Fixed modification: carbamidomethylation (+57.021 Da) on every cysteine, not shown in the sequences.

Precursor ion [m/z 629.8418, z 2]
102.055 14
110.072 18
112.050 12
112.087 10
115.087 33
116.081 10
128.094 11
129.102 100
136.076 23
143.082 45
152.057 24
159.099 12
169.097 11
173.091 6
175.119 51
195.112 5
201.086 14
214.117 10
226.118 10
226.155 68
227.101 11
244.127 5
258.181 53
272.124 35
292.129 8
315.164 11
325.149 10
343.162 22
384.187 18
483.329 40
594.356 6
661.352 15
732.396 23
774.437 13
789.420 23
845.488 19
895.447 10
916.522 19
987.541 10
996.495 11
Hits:
1) AAEAAAYQPK(me)PK (about even)
Precursor neutral mass: 1257.669 Da
Labelled peaks:
102.055 → imm(E)
115.087 → a2
129.102 → y1-H2O
136.076 → imm(Y)
143.082 → b2
214.117 → int(AAA)
226.155 → y2-H2O
244.127 → a3
272.124 → b3
315.164 → a4
325.149 → b4-H2O
343.162 → b4
483.329 → y4
594.356 → y5-NH3
845.488 → y7
916.522 → y8

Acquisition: Sample from Neurospora crassa. Recorded for this sample: strain: FGSC 2489; genotype: wild type; medium: Vogel's salts, pre-grown on 2% sucrose; treatment: glucomannodextrins; dose: 2 mM; time: 2 minute. Enzyme: trypsin. Instrument for these spectra: Q Exactive.